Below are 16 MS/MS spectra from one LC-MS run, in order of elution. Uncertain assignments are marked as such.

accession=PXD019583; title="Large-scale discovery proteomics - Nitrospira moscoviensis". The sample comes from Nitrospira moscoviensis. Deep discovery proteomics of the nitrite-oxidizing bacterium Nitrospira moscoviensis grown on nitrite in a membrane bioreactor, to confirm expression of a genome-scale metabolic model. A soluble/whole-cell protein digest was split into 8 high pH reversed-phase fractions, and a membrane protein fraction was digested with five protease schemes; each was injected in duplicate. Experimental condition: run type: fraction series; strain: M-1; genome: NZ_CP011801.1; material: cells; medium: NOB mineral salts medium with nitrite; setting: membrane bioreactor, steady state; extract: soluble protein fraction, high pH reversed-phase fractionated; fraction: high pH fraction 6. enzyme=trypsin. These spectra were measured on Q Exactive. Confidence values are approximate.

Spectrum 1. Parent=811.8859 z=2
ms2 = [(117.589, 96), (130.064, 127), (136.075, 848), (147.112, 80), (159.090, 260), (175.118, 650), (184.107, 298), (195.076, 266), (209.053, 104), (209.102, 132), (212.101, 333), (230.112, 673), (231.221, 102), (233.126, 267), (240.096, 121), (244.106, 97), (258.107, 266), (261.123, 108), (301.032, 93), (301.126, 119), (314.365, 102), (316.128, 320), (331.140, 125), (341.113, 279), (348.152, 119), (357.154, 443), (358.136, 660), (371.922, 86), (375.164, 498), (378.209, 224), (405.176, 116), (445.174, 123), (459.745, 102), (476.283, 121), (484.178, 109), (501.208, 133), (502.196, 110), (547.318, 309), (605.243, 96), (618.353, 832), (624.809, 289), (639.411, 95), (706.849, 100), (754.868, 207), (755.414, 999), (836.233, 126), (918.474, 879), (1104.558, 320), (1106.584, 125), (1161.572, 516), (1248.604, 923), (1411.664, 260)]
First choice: NPYSGWYHAATTVR
Est. probability: 99%
Chemical formula: C74H103N21O21; Monoisotopic mass: 1621.7637 Da
Fragment annotation: 136.08 [immonium Y] | 159.09 [immonium W] | 175.12 [y1] | 184.11 [a2] | 195.08 [b2-NH3] | 209.10 [internal HA] | 212.10 [b2] | 233.13 [internal PY-CO] | 244.11 [internal GW] | 261.12 [internal PY] | 301.13 [internal YH] | 331.14 [internal SGW] | 348.15 [internal PYS] | 357.15 [b3-H2O] | 358.14 [b3-NH3] | 375.16 [b3] | 378.21 [y7++] | 405.18 [internal PYSG] | 445.17 [b4-NH3] | 459.75 [y8++] | 476.28 [y4] | 501.21 [b5-H2O] | 502.20 [b5-NH3] | 547.32 [y5] | 618.35 [y6] | 624.81 [y11++] | 754.87 [y13++] | 755.41 [y7] | 918.47 [y8] | 1104.56 [y9] | 1161.57 [y10] | 1248.60 [y11] | 1411.66 [y12]

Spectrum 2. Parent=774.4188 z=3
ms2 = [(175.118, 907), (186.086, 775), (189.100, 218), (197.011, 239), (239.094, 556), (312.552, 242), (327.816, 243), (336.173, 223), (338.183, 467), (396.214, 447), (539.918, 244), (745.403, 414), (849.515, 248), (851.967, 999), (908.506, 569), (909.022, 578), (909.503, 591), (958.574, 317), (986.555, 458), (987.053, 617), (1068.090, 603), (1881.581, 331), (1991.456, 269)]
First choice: GQYGVLTLHRPSNVDQPAVLR picked at isotope +1
Est. probability: 90%
Chemical formula: C102H166N32O30; Monoisotopic mass: 2319.2448 Da
Fragment annotation: 175.12 [y1] | 186.09 [b2] | 851.97 [y15++] | 908.51 [y16++] | 986.56 [y18++] | 987.05 [y18++ M+1] | 1068.09 [y19++]

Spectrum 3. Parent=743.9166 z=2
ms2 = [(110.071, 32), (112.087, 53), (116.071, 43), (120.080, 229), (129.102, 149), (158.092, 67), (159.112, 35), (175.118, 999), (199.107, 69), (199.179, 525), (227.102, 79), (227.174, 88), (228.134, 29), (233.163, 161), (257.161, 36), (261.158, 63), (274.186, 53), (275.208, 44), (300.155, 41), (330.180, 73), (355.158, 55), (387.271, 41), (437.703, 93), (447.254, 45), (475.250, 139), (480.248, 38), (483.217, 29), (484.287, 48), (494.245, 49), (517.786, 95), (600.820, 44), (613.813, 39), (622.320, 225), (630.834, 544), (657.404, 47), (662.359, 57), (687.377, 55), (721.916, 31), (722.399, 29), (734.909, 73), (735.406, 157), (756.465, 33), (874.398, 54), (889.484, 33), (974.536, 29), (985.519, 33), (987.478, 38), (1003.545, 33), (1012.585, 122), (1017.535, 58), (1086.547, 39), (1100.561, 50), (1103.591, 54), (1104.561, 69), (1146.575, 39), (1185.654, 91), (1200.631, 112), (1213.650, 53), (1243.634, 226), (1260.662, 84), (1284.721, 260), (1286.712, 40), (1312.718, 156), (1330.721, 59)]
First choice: LIPEQQVGVNIVR and a sodium ion in place of a proton (+21.982 Da), position not fixed by the fragments
Est. probability: 90%
Fragment annotation: 112.09 [immonium R-NH3] | 158.09 [y1-NH3] | 175.12 [y1] | 199.18 [a2] | 227.17 [b2] | 228.13 [internal QV] | 257.16 [y2-NH3] | 274.19 [y2] | 387.27 [y3] | 447.25 [a4] | 475.25 [b4] | 484.29 [y4-NH3] | 622.32 [y11-NH3++] | 630.83 [y11++] | 657.40 [y6] | 687.38 [y12++] | 734.91 [precursor-H2O++] | 735.41 [precursor-NH3++] | 756.47 [y7] | 1012.59 [y9] | 1100.56 [b10] | 1146.58 [y10-NH3] | 1185.65 [a11] | 1213.65 [b11] | 1243.63 [y11-NH3] | 1260.66 [y11] | 1284.72 [a12] | 1312.72 [b12]

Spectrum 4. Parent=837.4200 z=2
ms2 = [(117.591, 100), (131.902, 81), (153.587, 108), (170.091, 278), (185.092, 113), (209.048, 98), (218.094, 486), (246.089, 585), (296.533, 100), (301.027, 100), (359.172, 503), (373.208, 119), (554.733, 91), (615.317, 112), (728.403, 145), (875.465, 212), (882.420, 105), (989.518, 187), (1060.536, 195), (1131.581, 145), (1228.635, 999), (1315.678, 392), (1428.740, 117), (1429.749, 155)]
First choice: NMLSPAANFQARPTK[+27.9949]
Est. probability: 50%
Other candidates: NMLSPAANFQARPT[+27.9949]K (confidence 40%)
The peaks do not settle the modification site.
Fragment annotation, taking the likeliest candidate: 185.09 [internal SP] | 218.09 [a2] | 246.09 [b2] | 359.17 [b3] | 373.21 [y3] | 728.40 [y6] | 875.47 [y7] | 989.52 [y8] | 1060.54 [y9] | 1131.58 [y10] | 1228.64 [y11] | 1315.68 [y12] | 1428.74 [y13] | 1429.75 [y13 M+1]

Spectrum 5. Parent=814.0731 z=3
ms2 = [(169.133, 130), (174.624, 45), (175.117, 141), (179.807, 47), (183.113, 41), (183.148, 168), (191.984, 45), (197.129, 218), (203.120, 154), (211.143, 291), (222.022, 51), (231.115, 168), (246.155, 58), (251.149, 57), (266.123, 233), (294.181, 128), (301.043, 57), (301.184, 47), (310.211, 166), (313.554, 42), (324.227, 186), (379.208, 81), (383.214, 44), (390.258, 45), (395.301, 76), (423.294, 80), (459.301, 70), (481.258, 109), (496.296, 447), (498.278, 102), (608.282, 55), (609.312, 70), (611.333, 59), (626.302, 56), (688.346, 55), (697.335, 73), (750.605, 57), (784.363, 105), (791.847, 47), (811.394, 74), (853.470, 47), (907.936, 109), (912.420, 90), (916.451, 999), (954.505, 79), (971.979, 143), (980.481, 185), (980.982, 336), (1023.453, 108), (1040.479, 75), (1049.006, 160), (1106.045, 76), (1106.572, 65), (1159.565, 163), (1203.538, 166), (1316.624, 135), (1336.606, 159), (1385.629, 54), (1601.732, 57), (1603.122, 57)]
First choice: unassigned

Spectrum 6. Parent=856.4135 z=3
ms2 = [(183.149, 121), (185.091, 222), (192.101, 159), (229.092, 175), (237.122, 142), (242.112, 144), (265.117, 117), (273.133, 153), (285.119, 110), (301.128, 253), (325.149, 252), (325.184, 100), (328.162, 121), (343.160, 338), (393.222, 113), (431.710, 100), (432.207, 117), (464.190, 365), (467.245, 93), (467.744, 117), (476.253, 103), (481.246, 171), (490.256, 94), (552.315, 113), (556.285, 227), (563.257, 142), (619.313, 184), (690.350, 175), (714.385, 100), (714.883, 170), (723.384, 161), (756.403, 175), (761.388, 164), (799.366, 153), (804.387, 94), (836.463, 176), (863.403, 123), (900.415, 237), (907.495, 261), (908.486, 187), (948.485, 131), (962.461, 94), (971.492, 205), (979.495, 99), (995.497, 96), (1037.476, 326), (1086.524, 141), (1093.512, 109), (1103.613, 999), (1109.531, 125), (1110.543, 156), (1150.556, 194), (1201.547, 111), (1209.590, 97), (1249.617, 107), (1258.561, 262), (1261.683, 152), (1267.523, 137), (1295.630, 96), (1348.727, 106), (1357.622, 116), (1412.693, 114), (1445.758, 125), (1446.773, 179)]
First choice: QLTTAHNNVMVVGDDSQSIYAFR picked at isotope +1
Est. probability: 90%
Chemical formula: C110H172N32O37S; Monoisotopic mass: 2565.2282 Da
Fragment annotation: 325.18 [b3-H2O] | 328.16 [internal NNV] | 393.22 [y3] | 431.71 [b8-H2O++] | 432.21 [b8-NH3++] | 481.25 [b9-H2O++] | 490.26 [b9++] | 556.29 [y4] | 756.40 [y6] | 863.40 [b8-NH3] | 962.46 [b9-NH3] | 971.49 [y8] | 979.50 [b9] | 1086.52 [y9] | 1093.51 [b10-NH3] | 1110.54 [b10] | 1201.55 [y10] | 1209.59 [b11] | 1258.56 [y11] | 1357.62 [y12]

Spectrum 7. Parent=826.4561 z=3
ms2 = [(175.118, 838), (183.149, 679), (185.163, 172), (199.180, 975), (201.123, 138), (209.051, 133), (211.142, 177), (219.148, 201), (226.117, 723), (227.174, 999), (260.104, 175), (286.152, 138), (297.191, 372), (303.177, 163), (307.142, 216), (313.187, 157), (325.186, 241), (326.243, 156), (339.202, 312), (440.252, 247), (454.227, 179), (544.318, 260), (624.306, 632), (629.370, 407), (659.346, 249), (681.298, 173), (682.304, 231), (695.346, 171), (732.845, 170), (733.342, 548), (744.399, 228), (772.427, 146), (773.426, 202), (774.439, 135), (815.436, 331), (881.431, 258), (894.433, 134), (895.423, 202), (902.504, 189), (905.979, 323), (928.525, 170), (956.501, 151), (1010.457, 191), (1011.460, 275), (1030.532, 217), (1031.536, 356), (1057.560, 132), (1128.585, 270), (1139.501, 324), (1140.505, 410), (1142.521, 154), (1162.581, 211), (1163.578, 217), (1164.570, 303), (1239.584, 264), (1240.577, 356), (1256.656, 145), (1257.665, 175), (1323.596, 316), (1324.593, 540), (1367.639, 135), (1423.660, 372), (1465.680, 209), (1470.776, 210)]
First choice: LIPIQ[+0.9840]TPSGVTIQAEIADTPQKR
Est. probability: 50%
Other candidates: LIPIQTPSGVTIQAEIADTPQKR picked at isotope +1 (confidence 40%)
The extra dalton could be deamidation or an isotope peak.
Fragment annotation, taking the likeliest candidate: 175.12 [y1] | 199.18 [a2] | 227.17 [b2] | 313.19 [internal IQA] | 629.37 [y5] | 744.40 [y6] | 815.44 [y7] | 905.98 [y17++] | 928.53 [y8] | 956.50 [y18++] | 1057.56 [y9] | 1128.59 [y10] | 1256.66 [y11] | 1257.67 [y11 M+1] | 1470.78 [y13]

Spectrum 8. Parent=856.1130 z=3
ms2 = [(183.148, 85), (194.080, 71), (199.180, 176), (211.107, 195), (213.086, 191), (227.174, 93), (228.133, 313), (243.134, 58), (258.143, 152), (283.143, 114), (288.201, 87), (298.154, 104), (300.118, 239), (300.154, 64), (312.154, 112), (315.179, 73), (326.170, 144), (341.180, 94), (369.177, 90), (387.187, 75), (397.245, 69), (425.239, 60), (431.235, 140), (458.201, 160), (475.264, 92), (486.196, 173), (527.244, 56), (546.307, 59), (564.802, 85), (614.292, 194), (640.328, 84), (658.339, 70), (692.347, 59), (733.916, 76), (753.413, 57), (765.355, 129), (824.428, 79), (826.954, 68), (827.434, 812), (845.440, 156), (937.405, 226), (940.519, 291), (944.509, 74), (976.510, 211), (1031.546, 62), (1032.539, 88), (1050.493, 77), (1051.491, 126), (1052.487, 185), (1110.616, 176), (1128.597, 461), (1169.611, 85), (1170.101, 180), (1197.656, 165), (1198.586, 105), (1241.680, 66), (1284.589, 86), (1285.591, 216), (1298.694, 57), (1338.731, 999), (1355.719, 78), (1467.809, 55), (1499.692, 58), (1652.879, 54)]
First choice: VQSGLEPSDWKPLPSVGSGVQELR picked at isotope +1
Est. probability: 90%
Chemical formula: C113H181N31O37; Monoisotopic mass: 2564.3235 Da
Fragment annotation: 211.11 [b2-NH3] | 228.13 [b2] | 243.13 [internal LE] | 258.14 [internal SGL] | 288.20 [y2] | 300.12 [internal PSD] | 300.15 [internal GLE] | 315.18 [internal WK] | 341.18 [internal PSVG] | 387.19 [internal SGLE] | 397.25 [internal LPSV] | 486.20 [internal PSDW] | 564.80 [y11++] | 614.29 [internal PSDWK] | 733.92 [y14++] | 826.95 [y15++] | 827.43 [y8-H2O] | 845.44 [y8] | 944.51 [y9] | 976.51 [y18++] | 1031.55 [y10] | 1128.60 [y11] | 1169.61 [y22++] | 1241.68 [y12] | 1338.73 [y13]

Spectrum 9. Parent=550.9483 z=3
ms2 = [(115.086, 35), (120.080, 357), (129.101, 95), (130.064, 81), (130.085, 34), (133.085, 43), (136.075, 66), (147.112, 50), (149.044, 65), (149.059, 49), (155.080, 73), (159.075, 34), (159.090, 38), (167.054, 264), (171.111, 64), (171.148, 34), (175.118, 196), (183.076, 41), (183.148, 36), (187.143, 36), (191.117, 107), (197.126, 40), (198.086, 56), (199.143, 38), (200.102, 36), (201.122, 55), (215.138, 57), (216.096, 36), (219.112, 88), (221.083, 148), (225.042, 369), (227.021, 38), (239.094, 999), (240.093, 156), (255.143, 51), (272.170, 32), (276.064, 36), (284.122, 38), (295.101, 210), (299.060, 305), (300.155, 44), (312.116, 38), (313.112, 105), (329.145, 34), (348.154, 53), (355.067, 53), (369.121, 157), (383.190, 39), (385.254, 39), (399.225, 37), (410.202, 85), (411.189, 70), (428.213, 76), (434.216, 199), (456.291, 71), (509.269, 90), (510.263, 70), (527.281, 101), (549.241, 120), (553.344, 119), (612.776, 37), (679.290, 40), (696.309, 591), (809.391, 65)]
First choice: QAEVVVNTIFDC[+57.0215]VR picked at isotope +1
Est. probability: 99%
Chemical formula: C71H116N20O23S; Monoisotopic mass: 1648.8243 Da
Fragment annotation: 120.08 [immonium F] | 175.12 [y1] | 183.08 [b2-NH3] | 200.10 [b2] | 300.16 [internal AEV] | 312.12 [b3-NH3] | 329.15 [b3] | 399.23 [internal AEVV] | 410.20 [b4-H2O] | 411.19 [b4-NH3] | 428.21 [b4] | 434.22 [y3] | 509.27 [b5-H2O] | 527.28 [b5] | 549.24 [y4] | 679.29 [y5-NH3] | 696.31 [y5] | 809.39 [y6]

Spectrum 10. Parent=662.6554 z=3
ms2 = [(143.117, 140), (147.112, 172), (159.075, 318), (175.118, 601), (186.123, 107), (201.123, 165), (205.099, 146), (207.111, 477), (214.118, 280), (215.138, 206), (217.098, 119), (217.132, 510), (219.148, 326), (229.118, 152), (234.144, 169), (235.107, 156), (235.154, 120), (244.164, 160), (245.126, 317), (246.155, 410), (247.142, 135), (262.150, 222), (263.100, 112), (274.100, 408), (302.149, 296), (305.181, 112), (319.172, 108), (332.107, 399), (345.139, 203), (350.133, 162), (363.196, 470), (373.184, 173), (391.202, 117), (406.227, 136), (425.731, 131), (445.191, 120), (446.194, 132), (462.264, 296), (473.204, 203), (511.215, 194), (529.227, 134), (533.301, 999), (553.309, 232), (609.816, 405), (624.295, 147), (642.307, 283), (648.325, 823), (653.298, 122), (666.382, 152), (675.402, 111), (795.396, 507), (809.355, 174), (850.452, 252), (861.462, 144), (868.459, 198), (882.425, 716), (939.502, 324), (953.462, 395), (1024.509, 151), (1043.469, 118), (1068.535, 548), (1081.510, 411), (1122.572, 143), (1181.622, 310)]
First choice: TGDATTLPFGAASFDAVTSR picked at isotope +1
Est. probability: 99%
Chemical formula: C86H133N23O31; Monoisotopic mass: 1983.9538 Da
Fragment annotation: 159.08 [b2] | 175.12 [y1] | 201.12 [internal VT] | 207.11 [internal SF-CO] | 215.14 [internal TL] | 217.10 [internal SF-H2O] | 235.11 [internal SF] | 245.13 [y2-NH3] | 262.15 [y2] | 263.10 [internal FD] | 274.10 [b3] | 302.15 [internal PFG] | 345.14 [b4] | 350.13 [internal SFD] | 363.20 [y3] | 373.18 [internal PFGA] | 462.26 [y4] | 529.23 [b6-H2O] | 533.30 [y5] | 642.31 [b7-H2O] | 648.33 [y6] | 795.40 [y7] | 882.43 [y8] | 953.46 [y9] | 1024.51 [y10] | 1081.51 [y11]

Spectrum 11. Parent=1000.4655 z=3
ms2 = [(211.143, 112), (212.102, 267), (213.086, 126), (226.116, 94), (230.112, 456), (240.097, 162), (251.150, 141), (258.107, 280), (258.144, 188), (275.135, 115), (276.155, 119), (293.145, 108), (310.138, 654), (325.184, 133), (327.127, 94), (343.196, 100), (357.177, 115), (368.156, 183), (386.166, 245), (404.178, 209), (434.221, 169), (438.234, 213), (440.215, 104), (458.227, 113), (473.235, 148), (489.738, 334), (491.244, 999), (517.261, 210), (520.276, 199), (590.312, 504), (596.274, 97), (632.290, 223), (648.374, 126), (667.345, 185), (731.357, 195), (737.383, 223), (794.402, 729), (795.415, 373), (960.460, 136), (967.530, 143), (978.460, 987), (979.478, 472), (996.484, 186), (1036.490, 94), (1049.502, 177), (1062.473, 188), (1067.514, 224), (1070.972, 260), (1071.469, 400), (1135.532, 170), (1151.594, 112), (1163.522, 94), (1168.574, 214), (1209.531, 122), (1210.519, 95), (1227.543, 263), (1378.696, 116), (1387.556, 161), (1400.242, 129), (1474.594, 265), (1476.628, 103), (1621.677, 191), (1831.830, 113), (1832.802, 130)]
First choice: SSTQLDVKPPDPLFSC[+57.0215]C[+57.0215]AW[+15.9949]GFVGGTEK
Est. probability: 90%
Chemical formula: C132H199N33O43S2; Monoisotopic mass: 2998.3841 Da
Fragment annotation: 211.14 [internal PL] | 212.10 [internal TQ-H2O] | 213.09 [internal PD] | 230.11 [internal TQ] | 258.11 [b3-H2O] | 258.14 [y2-H2O] | 276.16 [y2] | 310.14 [internal PPD] | 325.18 [internal TQL-H2O] | 343.20 [internal TQL] | 357.18 [internal QLD] | 386.17 [b4-H2O] | 404.18 [b4] | 434.22 [y4] | 438.23 [internal KPPD] | 458.23 [internal TQLD] | 473.24 [y5-H2O] | 489.74 [y9-H2O++] | 491.24 [y5] | 517.26 [b5] | 520.28 [internal PPDPL] | 590.31 [y6] | 632.29 [b6] | 667.35 [internal PPDPLF] | 731.36 [b7] | 737.38 [y7] | 794.40 [y8] | 978.46 [y9-H2O] | 996.48 [y9] | 1049.50 [y10-H2O] | 1062.47 [y19-NH3++] | 1067.51 [y10] | 1070.97 [y19++] | 1071.47 [y19++ M+1] | 1168.57 [b11] | 1209.53 [y11-H2O] | 1210.52 [y11-NH3] | 1227.54 [y11] | 1378.70 [b13] | 1387.56 [y12] | 1474.59 [y13] | 1621.68 [y14] | 1831.83 [y16]

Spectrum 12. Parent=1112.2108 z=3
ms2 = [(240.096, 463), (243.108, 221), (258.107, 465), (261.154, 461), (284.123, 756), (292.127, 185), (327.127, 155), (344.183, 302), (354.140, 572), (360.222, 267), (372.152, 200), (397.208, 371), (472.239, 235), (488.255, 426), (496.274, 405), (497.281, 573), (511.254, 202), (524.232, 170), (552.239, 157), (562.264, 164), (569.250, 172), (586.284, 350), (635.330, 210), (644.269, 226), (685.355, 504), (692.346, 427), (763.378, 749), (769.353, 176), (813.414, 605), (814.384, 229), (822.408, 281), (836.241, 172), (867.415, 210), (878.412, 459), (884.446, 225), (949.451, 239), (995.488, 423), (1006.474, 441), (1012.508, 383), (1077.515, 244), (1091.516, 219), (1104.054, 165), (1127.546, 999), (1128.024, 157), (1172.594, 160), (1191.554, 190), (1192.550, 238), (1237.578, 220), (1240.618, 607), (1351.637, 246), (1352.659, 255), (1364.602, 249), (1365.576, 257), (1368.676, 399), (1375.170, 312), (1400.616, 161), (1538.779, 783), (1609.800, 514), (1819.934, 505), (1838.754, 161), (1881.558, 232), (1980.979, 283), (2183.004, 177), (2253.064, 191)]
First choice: TIEQNPADLVASDC[+57.0215]PLAGLQLDQAGASTHVGGK picked at isotope +1
Est. probability: 98%
Chemical formula: C140H229N41O51S; Monoisotopic mass: 3332.6307 Da
Fragment annotation: 240.10 [internal EQ-H2O] | 243.11 [internal QN] | 258.11 [internal EQ] | 261.15 [y3] | 284.12 [internal PAD] | 344.18 [b3] | 360.22 [y4] | 397.21 [internal PADL] | 472.24 [b4] | 496.27 [internal PADLV] | 497.28 [y5] | 569.25 [b5-NH3] | 586.28 [b5] | 685.36 [y7] | 813.41 [y9] | 867.42 [y10-NH3] | 884.45 [y10] | 995.49 [y11-NH3] | 1012.51 [y11] | 1091.52 [y22++] | 1127.55 [y12] | 1240.62 [y13] | 1351.64 [y14-NH3] | 1368.68 [y14] | 1538.78 [y16] | 1609.80 [y17] | 1819.93 [y19] | 2253.06 [y23]

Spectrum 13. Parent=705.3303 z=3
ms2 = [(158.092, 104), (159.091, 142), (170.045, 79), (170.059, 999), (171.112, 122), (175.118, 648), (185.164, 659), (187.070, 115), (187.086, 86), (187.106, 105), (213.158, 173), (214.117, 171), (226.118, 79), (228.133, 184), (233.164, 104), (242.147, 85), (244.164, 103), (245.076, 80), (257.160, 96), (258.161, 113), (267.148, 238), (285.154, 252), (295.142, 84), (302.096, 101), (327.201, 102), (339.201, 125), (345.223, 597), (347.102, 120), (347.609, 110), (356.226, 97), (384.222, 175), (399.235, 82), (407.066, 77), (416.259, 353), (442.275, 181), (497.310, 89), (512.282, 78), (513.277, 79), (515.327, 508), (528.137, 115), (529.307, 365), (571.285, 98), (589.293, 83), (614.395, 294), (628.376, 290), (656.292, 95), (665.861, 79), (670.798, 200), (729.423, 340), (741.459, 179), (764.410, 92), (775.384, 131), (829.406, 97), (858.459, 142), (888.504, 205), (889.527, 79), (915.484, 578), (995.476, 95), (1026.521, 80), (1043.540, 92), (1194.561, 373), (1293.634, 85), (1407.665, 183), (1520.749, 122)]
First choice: FFGEC[+57.0215]LMNAQGEDVVAGIR picked at isotope +1
Est. probability: 98%
Chemical formula: C91H141N25O29S2; Monoisotopic mass: 2111.9768 Da
Fragment annotation: 158.09 [y1-NH3] | 175.12 [y1] | 228.13 [internal VAG] | 242.15 [internal AGI] | 267.15 [a2] | 295.14 [b2] | 302.10 [internal GED] | 327.20 [internal VVAG] | 345.22 [y3] | 347.10 [internal GEC[+57.0215]] | 399.24 [y4-NH3] | 416.26 [y4] | 515.33 [y5] | 614.40 [y6] | 729.42 [y7] | 858.46 [y8] | 915.48 [y9] | 1026.52 [y10-NH3] | 1043.54 [y10]

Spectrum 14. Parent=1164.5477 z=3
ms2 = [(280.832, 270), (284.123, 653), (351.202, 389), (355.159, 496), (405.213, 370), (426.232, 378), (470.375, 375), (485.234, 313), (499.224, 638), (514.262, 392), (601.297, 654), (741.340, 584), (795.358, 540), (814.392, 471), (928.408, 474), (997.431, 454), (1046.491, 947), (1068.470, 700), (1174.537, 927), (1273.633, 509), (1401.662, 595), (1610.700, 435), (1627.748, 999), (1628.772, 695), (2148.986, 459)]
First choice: HVSEQDVMAALDNAAGGPVPEGAVGAGTGMVSYGFK picked at isotope +2
Est. probability: 85%
Chemical formula: C150H233N41O51S2; Monoisotopic mass: 3488.6341 Da
Fragment annotation: 284.12 [internal PEG] | 351.20 [y3] | 355.16 [internal PEGA] | 499.22 [b9++] | 514.26 [y4] | 601.30 [y5] | 741.34 [b14++] | 795.36 [b7] | 814.39 [y17++] | 997.43 [b9] | 1046.49 [y10] | 1068.47 [b10] | 1174.54 [y12] | 1273.63 [y13] | 1401.66 [y15] | 1627.75 [y17]

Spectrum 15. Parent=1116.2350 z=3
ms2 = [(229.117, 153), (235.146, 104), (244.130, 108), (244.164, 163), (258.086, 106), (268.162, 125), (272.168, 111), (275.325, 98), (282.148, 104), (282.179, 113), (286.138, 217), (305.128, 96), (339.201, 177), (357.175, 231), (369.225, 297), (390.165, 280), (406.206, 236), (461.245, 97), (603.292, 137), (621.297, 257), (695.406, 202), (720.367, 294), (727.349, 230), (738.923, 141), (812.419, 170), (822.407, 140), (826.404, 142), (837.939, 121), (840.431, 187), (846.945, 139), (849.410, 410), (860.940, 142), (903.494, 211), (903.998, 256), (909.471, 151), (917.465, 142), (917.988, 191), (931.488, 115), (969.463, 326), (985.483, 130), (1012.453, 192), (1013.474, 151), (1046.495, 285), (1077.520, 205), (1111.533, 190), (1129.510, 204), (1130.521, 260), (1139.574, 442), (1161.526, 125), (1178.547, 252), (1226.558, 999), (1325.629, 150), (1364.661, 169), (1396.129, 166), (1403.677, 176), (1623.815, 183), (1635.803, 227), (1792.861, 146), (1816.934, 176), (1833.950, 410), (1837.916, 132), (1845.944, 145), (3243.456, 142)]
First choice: EAIEFHLEGLKADGLPIPPPNSQVEYVDVPA picked at isotope +2
Est. probability: 50%
Other candidates: EAIEFHLEGLKADGLPIPPPN[+0.9840]SQVEYVDVPA picked at isotope +1 (confidence 5%)
The extra dalton could be deamidation or an isotope peak.
Fragment annotation, taking the likeliest candidate: 268.16 [y3-H2O] | 727.35 [b6] | 812.42 [b15++] | 822.41 [b7-H2O] | 840.43 [b7] | 860.94 [b16++] | 969.46 [b8] | 1139.57 [b10] | 1623.82 [b15] | 1816.93 [b17-NH3] | 1833.95 [b17]

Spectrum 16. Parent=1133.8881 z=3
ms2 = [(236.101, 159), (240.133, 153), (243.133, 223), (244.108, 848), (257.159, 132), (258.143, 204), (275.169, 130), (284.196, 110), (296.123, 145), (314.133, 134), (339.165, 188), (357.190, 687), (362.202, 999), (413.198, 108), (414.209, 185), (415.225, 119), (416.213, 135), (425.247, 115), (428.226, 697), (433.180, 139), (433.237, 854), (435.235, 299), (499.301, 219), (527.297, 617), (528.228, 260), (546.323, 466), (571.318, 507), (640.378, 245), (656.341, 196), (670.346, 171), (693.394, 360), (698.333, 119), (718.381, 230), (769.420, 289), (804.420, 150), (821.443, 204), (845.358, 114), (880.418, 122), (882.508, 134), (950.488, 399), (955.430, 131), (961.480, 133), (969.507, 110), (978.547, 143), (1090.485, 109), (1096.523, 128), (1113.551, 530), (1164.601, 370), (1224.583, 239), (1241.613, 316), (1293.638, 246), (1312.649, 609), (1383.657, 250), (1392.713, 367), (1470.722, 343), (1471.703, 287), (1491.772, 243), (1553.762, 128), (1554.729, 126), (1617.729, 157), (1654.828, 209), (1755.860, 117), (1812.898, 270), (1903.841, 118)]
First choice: GWIAVIELSNPSEVDGLM[+15.9949]SAAQYEQFLASQK picked at isotope +2
Est. probability: 70%
Other candidates: GWIAVIELSN[+0.9840]PSEVDGLM[+15.9949]SAAQYEQFLASQK picked at isotope +1 (confidence 25%)
The extra dalton could be deamidation or an isotope peak.
Fragment annotation, taking the likeliest candidate: 243.13 [internal IE] | 244.11 [b2] | 257.16 [y2-H2O] | 258.14 [y2-NH3] | 275.17 [y2] | 284.20 [internal IAV] | 296.12 [internal PSE-H2O] | 314.13 [internal PSE] | 357.19 [b3] | 362.20 [y3] | 413.20 [internal PSEV] | 415.23 [y4-H2O] | 416.21 [y4-NH3] | 428.23 [b4] | 433.24 [y4] | 499.30 [a5] | 527.30 [b5] | 528.23 [internal PSEVD] | 546.32 [y5] | 640.38 [b6] | 693.39 [y6] | 769.42 [b7] | 804.42 [y7-NH3] | 821.44 [y7] | 882.51 [b8] | 950.49 [y8] | 1096.52 [y9-NH3] | 1113.55 [y9] | 1224.58 [y10-NH3] | 1241.61 [y10] | 1312.65 [y11] | 1470.72 [y13] | 1617.73 [y14]